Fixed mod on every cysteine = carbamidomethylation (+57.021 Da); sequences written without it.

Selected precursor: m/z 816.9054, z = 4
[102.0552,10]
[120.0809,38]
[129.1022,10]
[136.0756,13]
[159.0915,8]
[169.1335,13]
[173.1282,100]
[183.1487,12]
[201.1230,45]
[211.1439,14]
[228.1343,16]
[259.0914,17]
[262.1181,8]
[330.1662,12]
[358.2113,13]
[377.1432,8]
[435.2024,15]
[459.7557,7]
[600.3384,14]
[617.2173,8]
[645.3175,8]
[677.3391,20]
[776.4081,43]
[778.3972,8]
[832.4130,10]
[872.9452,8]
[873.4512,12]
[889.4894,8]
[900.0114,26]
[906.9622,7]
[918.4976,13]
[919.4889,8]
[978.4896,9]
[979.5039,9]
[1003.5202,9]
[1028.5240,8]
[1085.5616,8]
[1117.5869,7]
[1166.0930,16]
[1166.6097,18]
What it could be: {"SLEEFNDVYLVTHLMGADLNNIVKCQ[+0.9840]KL": 0.25, "SLEEFNDVYLVTHLMGADLNN[+0.9840]IVKCQKL": 0.15, "SLEEFNDVYLVTHLMGADLN[+0.9840]NIVKCQKL": 0.15}
These differ only in where the modification sits.
Interpreted peaks for the leading candidate: {"immonium F": 120.0809, "immonium Y": 136.0756, "a2": 173.1282, "b2": 201.1230, "b3": 330.1662, "int. FND": 377.1432, "y6": 776.4081, "y7": 889.4894, "y17(2+)": 978.4896, "y9": 1117.5869, "y20(2+)": 1166.0930}

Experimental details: Sample origin: Homo sapiens. Sample details: extract: K-GG peptide immunoprecipitation; dose: 15 mg protein input. Fragmentation used: HCD.